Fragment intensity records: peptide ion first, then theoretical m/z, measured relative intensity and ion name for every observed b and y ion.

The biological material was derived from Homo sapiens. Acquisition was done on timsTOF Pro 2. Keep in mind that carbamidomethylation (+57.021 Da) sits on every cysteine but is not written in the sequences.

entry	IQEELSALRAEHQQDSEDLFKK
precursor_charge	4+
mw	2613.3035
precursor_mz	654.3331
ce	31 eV
#ProductMz	Relative	label
242.1499	0.47	b2
371.1925	1.00	b3
422.2762	0.27	y3
500.2351	0.25	b4
535.3602	0.29	y4
555.2773	0.13	y9^2
613.3192	0.16	b5
650.3872	0.57	y5
687.8361	0.94	y11^2
753.3890	0.34	b13^2
787.8759	0.16	y13^2
922.4685	0.13	y15^2
981.4888	0.30	y8
1040.4825	0.71	b18^2
1058.0450	0.49	y18^2
1097.0245	0.52	b19^2
1109.5474	0.34	y9

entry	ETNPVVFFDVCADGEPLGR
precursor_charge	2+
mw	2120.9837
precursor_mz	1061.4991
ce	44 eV
#ProductMz	Relative	label
232.1404	0.31	y2
345.1405	0.42	b3
442.1932	0.26	b4
442.2773	0.44	y4
541.2617	0.59	b5
571.3198	0.11	y5
628.3413	0.47	y6
640.3301	1.00	b6
743.3682	0.80	y7
787.3985	0.12	b7
814.4053	0.38	y8
934.4669	0.25	b8
974.4360	0.25	y9
1073.5044	0.24	y10
1188.5314	0.68	y11
1335.5997	0.13	y12
1482.6682	0.72	y13
1581.7366	0.24	y14
1680.8051	0.26	y15

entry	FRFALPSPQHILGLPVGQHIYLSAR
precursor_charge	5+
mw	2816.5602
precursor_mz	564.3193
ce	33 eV
#ProductMz	Relative	label
226.1263	0.80	b3^2
304.1768	0.21	b2
446.2722	0.50	y4
451.2452	1.00	b3
494.2722	0.24	y8^2
522.2823	0.37	b4
522.7849	0.21	b9^2
591.3143	0.28	b10^2
609.3355	0.58	y5
620.8435	0.53	y11^2
635.3664	0.67	b5
722.4196	0.09	y6
859.4785	0.20	y7
1044.5585	0.26	y9
1044.5625	0.09	b9
1048.5813	0.09	b19^2
1143.6270	0.36	y10

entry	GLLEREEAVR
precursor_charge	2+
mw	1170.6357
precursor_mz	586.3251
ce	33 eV
#ProductMz	Relative	label
413.2395	0.27	b4
474.2671	0.51	y4
569.3406	0.60	b5
603.3097	1.00	y5
827.4258	0.62	b7
898.4629	0.16	b8
997.5313	0.33	b9

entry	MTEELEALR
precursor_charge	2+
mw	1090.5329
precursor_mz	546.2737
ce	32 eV
#ProductMz	Relative	label
233.0954	0.36	b2
288.2030	0.36	y2
359.2401	0.59	y3
362.1380	0.52	b3
488.2827	0.98	y4
491.1806	0.40	b4
601.3668	0.96	y5
730.4094	0.90	y6
859.4520	1.00	y7
960.4996	0.39	y8

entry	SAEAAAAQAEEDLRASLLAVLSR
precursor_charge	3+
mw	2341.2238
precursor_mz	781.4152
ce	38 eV
#ProductMz	Relative	label
288.1190	0.23	b3
501.2303	0.22	b6
545.3406	0.40	y5
599.8851	0.25	y11^2
658.4246	0.23	y6
786.4412	0.65	y14^2
821.9598	0.25	y15^2
858.5407	0.10	y8
921.5076	1.00	y17^2
957.0262	0.63	y18^2
992.5447	0.36	y19^2
1028.0632	0.51	y20^2
1092.5846	0.54	y21^2

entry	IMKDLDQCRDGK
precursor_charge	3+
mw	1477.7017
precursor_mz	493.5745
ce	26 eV
#ProductMz	Relative	label
488.2537	0.21	b4
496.2349	0.30	y8^2
553.7484	1.00	y9^2
617.7959	0.62	y10^2
635.2930	0.37	y5
683.3161	0.35	y11^2
716.3647	0.35	b6
763.3516	0.10	y6
878.3785	0.12	y7
991.4626	0.11	y8
1106.4895	0.10	y9

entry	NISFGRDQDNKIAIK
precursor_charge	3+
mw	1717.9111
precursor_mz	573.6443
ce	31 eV
#ProductMz	Relative	label
260.1969	0.24	y2
315.1663	0.30	b3
331.2340	1.00	y3
343.7316	0.64	y6^2
444.3181	0.10	y4
629.3491	0.31	y11^2
675.3573	0.53	b6
702.8834	0.62	y12^2
746.3994	0.52	y13^2
801.4828	0.27	y7
802.9414	0.27	y14^2
1033.4697	0.10	b9
1044.5684	0.32	y9

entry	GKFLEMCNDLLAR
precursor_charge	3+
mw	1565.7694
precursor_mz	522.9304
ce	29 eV
#ProductMz	Relative	label
333.1921	1.00	b3
359.2401	0.92	y3
446.2762	0.65	b4
472.3242	0.43	y4
575.3188	0.32	b5
587.3511	0.15	y5
701.3940	0.64	y6
706.3593	0.50	b6
861.4247	0.51	y7
1095.4598	0.12	b9
1208.5438	0.14	b10

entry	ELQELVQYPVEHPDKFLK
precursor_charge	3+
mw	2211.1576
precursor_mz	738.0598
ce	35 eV
#ProductMz	Relative	label
243.1339	0.43	b2
260.1969	0.29	y2
371.1925	0.77	b3
407.2653	0.11	y3
442.7531	0.43	y7^2
500.2351	0.88	b4
535.3602	0.43	y4
605.3350	0.85	y10^2
613.3192	0.27	b5
650.3872	0.51	y5
686.8666	1.00	y11^2
733.3698	0.23	b12^2
747.4399	0.41	y6
750.8959	0.35	y12^2
800.4301	0.54	y13^2
839.4096	0.66	b14^2
856.9722	0.66	y14^2
884.4988	0.52	y7
921.4935	0.26	y15^2
976.9913	0.33	b16^2
985.5227	0.98	y16^2
1013.5414	0.14	y8
1112.6099	0.23	y9
1209.6626	0.43	y10
1372.7260	0.57	y11
1500.7845	0.10	y12

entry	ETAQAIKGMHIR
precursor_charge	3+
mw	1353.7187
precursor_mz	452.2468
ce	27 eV
#ProductMz	Relative	label
231.0975	0.09	b2
288.2030	0.21	y2
307.1656	0.30	y5^2
371.2130	0.32	y6^2
371.7083	0.64	b7^2
425.2619	0.48	y3
427.7551	0.25	y7^2
430.1932	0.39	b4
463.2737	0.18	y8^2
527.3029	0.59	y9^2
556.3024	0.09	y4
562.8215	0.48	y10^2
613.3239	1.00	y5
613.3453	0.40	y11^2
614.3144	0.22	b6
741.4188	0.76	y6
742.4094	0.57	b7
854.5029	0.10	y7
925.5400	0.29	y8

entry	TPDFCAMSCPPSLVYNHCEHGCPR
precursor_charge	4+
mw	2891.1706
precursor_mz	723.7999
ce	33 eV
#ProductMz	Relative	label
458.1816	0.82	y7^2
621.2337	0.16	b5
626.2827	0.46	y5
692.2708	0.16	b6
755.3253	0.36	y6
771.3405	0.41	y12^2
814.8564	0.43	y13^2
863.3829	1.00	y14^2
910.3433	0.72	b8
911.9092	0.92	y15^2
1052.4149	0.33	y8
1329.5211	0.34	y10